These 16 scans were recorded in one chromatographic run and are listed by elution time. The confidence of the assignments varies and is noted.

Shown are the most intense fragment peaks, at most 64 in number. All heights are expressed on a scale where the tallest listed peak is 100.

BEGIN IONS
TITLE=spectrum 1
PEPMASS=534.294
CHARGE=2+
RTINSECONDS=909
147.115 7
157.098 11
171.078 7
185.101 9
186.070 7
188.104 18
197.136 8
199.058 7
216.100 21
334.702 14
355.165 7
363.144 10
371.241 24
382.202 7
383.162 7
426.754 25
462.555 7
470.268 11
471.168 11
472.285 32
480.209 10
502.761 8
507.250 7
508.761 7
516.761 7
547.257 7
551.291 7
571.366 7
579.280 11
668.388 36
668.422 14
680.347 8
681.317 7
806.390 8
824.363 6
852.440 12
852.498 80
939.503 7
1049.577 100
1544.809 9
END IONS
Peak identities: y3 +PVR at 371.241 | y4 +T at 472.285 | y5 +V at 571.366 | y6 +P at 668.422 | y6^2 at 334.702 | y8 +PS at 852.498 | y8^2 at 426.754 | y9 +S at 939.503 | y9^2 at 470.268 | b2 +QS at 216.100 | b4-NH3 at 383.162 | b5-NH3 at 480.209 | b6-NH3 at 579.280 | b7-NH3 at 680.347 | a2 at 188.104
Interpretation: QSPSPVTPVR (probable)

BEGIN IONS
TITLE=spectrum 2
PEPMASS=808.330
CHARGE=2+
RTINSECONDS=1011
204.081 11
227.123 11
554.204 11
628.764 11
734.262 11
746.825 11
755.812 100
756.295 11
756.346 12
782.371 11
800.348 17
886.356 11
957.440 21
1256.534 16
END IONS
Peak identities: y7 at 886.356 | y13-H2O^2 at 755.812 | y13-NH3^2 at 756.295
Interpretation: SPDFAPDMTSTC[+57.0215]MR (possible)

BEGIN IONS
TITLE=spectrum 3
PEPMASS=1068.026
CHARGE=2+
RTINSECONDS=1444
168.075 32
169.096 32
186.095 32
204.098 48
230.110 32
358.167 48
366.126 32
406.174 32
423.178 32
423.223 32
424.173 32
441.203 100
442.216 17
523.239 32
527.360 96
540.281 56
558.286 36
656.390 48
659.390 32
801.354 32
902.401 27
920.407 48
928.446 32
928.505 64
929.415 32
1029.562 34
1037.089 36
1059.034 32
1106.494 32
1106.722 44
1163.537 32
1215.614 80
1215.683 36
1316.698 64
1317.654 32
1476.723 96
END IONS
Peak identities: y5 at 527.360 | y6 +E at 656.390 | y9 +GNT at 928.505 | y10 +T at 1029.562 | y11 +W at 1215.614 | y12 +T at 1316.698 | y13 +C[+57.0215] at 1476.723 | b4 at 358.167 | b6 +TV at 558.286 | b9 +TC[+57.0215]T at 920.407 | b10 +W at 1106.494 | b5-H2O at 441.203 | b6-H2O at 540.281 | b8-H2O at 801.354 | b9-H2O at 902.401 | parent-H2O^2 at 1059.034 | int PA at 169.096 | int QT at 230.110
Interpretation: AGQTTVTC[+57.0215]TWTGNTEPAVIK (probable)

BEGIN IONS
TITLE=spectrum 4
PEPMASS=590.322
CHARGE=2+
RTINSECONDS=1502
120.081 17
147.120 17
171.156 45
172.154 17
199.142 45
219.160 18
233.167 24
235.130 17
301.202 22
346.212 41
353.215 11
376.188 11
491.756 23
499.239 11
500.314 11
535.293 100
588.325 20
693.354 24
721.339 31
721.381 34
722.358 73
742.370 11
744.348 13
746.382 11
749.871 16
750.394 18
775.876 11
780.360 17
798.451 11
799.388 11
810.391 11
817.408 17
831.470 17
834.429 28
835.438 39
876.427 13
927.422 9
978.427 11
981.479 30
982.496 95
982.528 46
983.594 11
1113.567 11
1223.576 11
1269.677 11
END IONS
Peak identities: y5 at 535.293 | y7 +AD at 721.339 | y8 +I at 834.429 | y9 +F at 981.479 | b2 +VV at 199.142 | b3 +F at 346.212 | y8-NH3 at 817.408 | a2 at 171.156 | F immonium at 120.081
Interpretation: VVFIADGPYAK (probable)

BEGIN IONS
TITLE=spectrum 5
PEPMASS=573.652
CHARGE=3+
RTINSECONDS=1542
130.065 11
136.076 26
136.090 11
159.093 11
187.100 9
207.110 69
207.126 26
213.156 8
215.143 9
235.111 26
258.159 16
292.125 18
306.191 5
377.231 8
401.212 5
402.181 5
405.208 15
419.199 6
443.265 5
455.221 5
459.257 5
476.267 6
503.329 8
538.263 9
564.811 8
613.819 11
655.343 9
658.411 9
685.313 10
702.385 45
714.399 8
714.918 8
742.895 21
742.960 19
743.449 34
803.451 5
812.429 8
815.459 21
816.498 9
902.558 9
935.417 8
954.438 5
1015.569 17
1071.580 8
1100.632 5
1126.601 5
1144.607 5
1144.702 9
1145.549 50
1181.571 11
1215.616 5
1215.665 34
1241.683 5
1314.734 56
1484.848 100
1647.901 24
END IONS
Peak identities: y6 at 702.385 | y7 +L at 815.459 | y9 +TV at 1015.569 | y10 +E at 1144.607 | y11 +A at 1215.665 | y12 +V at 1314.734 | y13^2 +L at 714.399 | y14 +G at 1484.848 | y14^2 at 742.895 | y15 +Y at 1647.901 | b2 +AY at 235.111 | b3 +G at 292.125 | b4 +L at 405.208 | y10-H2O at 1126.601 | a2 at 207.110 | int LV at 213.156 | Y immonium at 136.076
Interpretation: AYGLVAETVLSTNRPK (confident)

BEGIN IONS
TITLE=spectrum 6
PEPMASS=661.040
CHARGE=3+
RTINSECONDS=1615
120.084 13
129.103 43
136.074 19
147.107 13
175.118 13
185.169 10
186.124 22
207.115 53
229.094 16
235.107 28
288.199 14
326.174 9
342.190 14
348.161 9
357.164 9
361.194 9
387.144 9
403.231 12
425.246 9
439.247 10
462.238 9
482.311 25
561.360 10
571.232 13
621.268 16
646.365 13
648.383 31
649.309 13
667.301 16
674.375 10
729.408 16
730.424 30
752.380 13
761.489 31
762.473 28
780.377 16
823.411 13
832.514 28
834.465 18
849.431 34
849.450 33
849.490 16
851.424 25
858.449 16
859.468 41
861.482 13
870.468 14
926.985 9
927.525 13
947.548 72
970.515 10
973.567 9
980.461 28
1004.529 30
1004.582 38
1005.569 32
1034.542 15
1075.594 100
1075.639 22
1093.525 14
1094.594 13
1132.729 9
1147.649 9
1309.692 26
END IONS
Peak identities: y1 +R at 175.118 | y6 at 752.380 | y7 +P at 849.450 | y9 +GK at 1034.542 | y10 +L at 1147.649 | y12^2 +SL at 674.375 | y15^2 +QYT at 870.468 | y16^2 +L at 926.985 | b6^2 at 361.194 | b7 +L at 834.465 | b8 +L at 947.548 | b9 +G at 1004.582 | y15-H2O^2 at 861.482 | Y immonium at 136.074 | b9 13C at 1005.569
Interpretation: KLQYTSLLGKPSEITFR (probable)

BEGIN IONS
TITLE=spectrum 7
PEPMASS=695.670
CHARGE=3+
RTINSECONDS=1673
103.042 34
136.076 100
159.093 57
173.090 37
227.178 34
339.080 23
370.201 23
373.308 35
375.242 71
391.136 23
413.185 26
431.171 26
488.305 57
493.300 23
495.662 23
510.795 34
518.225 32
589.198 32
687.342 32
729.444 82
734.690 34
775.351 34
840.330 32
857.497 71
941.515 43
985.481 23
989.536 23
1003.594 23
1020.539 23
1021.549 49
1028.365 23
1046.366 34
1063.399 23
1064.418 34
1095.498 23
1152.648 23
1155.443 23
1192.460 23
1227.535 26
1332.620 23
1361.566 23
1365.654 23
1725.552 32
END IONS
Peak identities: nothing assigned
Interpretation: unassigned

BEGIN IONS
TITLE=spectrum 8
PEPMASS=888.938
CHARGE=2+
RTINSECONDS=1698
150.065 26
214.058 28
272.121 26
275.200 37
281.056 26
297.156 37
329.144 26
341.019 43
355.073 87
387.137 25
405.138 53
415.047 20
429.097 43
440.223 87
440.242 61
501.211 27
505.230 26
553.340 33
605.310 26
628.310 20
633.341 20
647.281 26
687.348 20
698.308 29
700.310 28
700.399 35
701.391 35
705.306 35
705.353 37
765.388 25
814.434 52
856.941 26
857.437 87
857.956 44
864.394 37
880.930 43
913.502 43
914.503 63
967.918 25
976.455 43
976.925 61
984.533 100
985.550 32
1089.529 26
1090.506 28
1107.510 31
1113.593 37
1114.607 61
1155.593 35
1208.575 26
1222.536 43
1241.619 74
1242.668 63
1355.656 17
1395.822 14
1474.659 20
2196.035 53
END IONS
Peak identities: y4 at 440.242 | y5 +I at 553.340 | y6 +F at 700.399 | y7 +N at 814.434 | y8 +V at 913.502 | y9 +A at 984.533 | y10 +E at 1113.593 | y11 +Q at 1241.619 | b8 at 864.394 | b13 at 1474.659 | b3-CH4SO at 272.121 | b4-H2O at 405.138 | b6-NH3 at 647.281 | parent-CH4SO^2 at 856.941 | int QEA at 329.144 | y9 13C at 985.550
Interpretation: TM[+15.9949]SSLQEAVNFIHAGR (confident)

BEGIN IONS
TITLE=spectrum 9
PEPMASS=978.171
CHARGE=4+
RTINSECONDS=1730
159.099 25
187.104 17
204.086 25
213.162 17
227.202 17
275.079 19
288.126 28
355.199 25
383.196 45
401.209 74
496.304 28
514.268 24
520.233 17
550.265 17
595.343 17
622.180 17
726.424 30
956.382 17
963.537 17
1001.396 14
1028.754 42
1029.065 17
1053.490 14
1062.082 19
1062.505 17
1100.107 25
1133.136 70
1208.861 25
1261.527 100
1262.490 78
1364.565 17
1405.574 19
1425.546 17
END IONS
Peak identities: y4 at 520.233 | y10 at 1261.527 | y23^2 at 1405.574 | b3 +TGE at 288.126 | b4 +L at 401.209 | b5 +L at 514.268 | b4-H2O at 383.196 | b6-H2O at 595.343 | b25-H2O^2 at 1364.565
Interpretation: TGELLVDVASDQTSC[+57.0215]HNPFHGGYYPC[+57.0215]GYTYEESR (possible)

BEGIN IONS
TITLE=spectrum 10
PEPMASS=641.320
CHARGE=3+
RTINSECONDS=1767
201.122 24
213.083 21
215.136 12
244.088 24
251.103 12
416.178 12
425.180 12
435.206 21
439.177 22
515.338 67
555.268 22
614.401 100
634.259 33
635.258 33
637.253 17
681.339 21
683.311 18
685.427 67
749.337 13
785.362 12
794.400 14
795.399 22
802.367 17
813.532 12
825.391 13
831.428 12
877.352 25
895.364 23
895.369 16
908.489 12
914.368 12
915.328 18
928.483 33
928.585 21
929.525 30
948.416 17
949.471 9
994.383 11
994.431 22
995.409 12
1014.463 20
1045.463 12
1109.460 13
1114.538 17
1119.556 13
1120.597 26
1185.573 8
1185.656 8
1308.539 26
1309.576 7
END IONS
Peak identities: y4 at 515.338 | y5 +V at 614.401 | y6 +A at 685.427 | b3 +DYR at 435.206 | b7 at 895.364 | b8 +V at 994.431 | b9 +D at 1109.460 | b11 +QA at 1308.539 | b7-H2O at 877.352 | b7-H2O^2 at 439.177 | b9-CH4SO at 1045.463 | a2 at 251.103
Interpretation: DYRPDM[+15.9949]TVDQAVNLLR (probable)

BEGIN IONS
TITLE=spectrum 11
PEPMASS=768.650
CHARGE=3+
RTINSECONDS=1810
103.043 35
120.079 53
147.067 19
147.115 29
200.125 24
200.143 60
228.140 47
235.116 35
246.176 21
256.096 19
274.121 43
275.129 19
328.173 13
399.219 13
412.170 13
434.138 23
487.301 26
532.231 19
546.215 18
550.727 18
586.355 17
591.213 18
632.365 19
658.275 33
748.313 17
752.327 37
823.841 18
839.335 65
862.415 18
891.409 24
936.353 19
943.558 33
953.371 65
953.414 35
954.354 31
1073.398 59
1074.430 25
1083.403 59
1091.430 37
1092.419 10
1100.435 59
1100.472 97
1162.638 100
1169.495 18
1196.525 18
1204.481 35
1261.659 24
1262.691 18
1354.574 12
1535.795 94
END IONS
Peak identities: y1 +K at 147.115 | y6 at 752.327 | y7 +S at 839.335 | y8 +N at 953.371 | y9 +F at 1100.435 | y9^2 at 550.727 | y14^2 at 823.841 | b2 +NI at 228.140 | b5 +DEW at 658.275 | b9 at 1091.430 | b10 +I at 1204.481 | y8-NH3 at 936.353 | y9-NH3 at 1083.403 | y10-NH3 at 1196.525 | y12-NH3 at 1354.574 | b9-H2O at 1073.398 | a2 at 200.143 | int C[+57.0215]DGT at 434.138 | F immonium at 120.079 | b9 13C at 1092.419
Interpretation: NIDEWC[+57.0215]DGTIFNSC[+57.0215]C[+57.0215]GDLK (probable)

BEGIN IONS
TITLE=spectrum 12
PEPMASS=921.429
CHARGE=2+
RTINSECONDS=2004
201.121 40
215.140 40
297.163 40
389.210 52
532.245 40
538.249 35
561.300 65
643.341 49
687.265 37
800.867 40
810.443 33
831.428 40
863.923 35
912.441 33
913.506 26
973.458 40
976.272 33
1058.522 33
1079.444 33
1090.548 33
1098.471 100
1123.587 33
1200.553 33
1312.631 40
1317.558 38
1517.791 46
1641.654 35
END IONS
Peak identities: nothing assigned
Interpretation: none found

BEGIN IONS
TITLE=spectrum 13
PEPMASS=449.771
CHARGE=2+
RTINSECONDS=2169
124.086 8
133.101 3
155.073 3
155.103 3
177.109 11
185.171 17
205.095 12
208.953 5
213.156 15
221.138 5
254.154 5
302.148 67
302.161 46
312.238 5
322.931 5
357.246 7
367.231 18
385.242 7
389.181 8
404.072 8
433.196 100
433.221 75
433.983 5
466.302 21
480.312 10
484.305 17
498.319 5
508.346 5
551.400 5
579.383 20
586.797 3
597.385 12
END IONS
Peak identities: y1 +W at 205.095 | y2 +P at 302.148 | b2 +VI at 213.156 | b5 +VAT at 484.305 | b6 +I at 597.385 | b5-H2O at 466.302 | b6-H2O at 579.383 | int IVAT at 385.242
Interpretation: VIVATIPW (probable)

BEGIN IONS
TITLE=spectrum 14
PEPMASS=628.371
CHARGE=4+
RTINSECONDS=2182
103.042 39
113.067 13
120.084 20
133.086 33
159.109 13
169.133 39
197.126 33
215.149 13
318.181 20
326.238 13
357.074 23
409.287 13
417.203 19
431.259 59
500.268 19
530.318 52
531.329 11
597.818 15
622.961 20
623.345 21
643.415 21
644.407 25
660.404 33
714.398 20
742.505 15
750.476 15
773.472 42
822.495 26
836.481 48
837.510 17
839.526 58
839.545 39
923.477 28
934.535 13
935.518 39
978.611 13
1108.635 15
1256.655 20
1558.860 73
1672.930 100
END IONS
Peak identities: y3 +GNK at 318.181 | y4 +L at 431.259 | y5 +V at 530.318 | y6 +L at 643.415 | y7 +V at 742.505 | y8 +P at 839.526 | b14 at 1558.860 | b15^2 +I at 836.481 | b17^2 +PV at 934.535 | b17^3 at 623.345 | y8-NH3 at 822.495 | int LVL at 326.238 | int PVLV at 409.287 | y5 13C at 531.329
Interpretation: NELHSLLDKPQLLGIPVLVLGNK (probable)

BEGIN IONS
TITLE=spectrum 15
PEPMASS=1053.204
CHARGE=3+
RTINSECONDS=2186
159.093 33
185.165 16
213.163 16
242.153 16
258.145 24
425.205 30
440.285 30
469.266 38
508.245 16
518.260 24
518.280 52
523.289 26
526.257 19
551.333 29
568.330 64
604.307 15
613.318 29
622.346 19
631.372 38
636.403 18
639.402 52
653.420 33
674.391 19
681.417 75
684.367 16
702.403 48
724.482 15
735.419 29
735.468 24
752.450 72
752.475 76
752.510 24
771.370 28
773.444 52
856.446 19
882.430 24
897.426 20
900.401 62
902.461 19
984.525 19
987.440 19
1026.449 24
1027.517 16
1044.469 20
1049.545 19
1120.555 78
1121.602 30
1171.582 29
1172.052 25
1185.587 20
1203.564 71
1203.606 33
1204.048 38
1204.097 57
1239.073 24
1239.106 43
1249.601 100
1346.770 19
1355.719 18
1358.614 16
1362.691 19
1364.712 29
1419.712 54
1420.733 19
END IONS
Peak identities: y4 at 518.280 | y5 +L at 631.372 | y6 +A at 702.403 | y7 +A at 773.444 | y8 +E at 902.461 | y9 +M[+15.9949] at 1049.545 | y10 +A at 1120.555 | y11 +E at 1249.601 | y12 +L at 1362.691 | y13 +G at 1419.712 | y16^2 +WTS at 897.426 | y22^2 at 1203.564 | y23^2 +A at 1239.106 | b2 +IV at 213.163 | b5 +LQN at 568.330 | b6 +I at 681.417 | b7 +A at 752.475 | b13 at 1364.712 | y2-H2O at 258.145 | y6-H2O at 684.367 | y11-CH4SO at 1185.587 | y13-CH4SO at 1355.719 | y22-CH4SO^2 at 1171.582 | b5-NH3 at 551.333 | b7-NH3 at 735.419 | b13-H2O at 1346.770 | a2 at 185.165 | a7 at 724.482 | int LQ at 242.153 | int PPET at 425.205 | int PPETT at 526.257 | W immonium at 159.093 | y22^2 13C at 1204.048 | y13 13C at 1420.733
Interpretation: IVLQNIAPPETTSWTSGLEAM[+15.9949]EAALELEK (confident)

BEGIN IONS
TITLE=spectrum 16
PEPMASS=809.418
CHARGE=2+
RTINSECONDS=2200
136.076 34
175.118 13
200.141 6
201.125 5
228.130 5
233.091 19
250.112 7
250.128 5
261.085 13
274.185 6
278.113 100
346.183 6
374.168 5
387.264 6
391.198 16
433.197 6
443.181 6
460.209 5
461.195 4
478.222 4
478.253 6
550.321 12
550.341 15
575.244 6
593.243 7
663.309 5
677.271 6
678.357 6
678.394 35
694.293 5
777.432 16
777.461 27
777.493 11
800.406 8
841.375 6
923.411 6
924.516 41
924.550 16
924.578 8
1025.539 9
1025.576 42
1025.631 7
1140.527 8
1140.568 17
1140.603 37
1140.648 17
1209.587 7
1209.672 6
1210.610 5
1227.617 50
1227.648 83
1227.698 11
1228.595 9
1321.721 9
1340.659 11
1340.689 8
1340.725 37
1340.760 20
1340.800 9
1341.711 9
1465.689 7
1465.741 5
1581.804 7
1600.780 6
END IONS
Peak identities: y1 +R at 175.118 | y2 +V at 274.185 | y3 +L at 387.264 | y4 +Y at 550.341 | y5 +Q at 678.394 | y6 +V at 777.461 | y7 +F at 924.516 | y8 +T at 1025.576 | y9 +D at 1140.603 | y10 +S at 1227.648 | y11 +L at 1340.725 | b2 +YN at 278.113 | b3 +L at 391.198 | b4 +S at 478.222 | b5 +D at 593.243 | b6 +T at 694.293 | b7 +F at 841.375 | y10-NH3 at 1210.610 | b2-NH3 at 261.085 | b3-NH3 at 374.168 | b4-H2O at 460.209 | b4-NH3 at 461.195 | b5-H2O at 575.244 | b6-NH3 at 677.271 | b8-NH3 at 923.411 | a2 at 250.112 | parent-H2O^2 at 800.406 | int NL-CO at 200.141 | int LS at 201.125 | int NL at 228.130 | Y immonium at 136.076 | y11 13C at 1341.711
Interpretation: YNLSDTFVQYLVR (confident)

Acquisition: Origin (species): Opisthorchis viverrini. Sample conditions: material: 120k extracellular vesicles from adult worm excretory/secretory products; medium: RPMI 1640 with 1% glucose; extract: intravesicular cargo proteins (sonication release); fraction: gel slice 5. Peptides were generated by digestion with trypsin. MS instrument: TripleTOF 6600.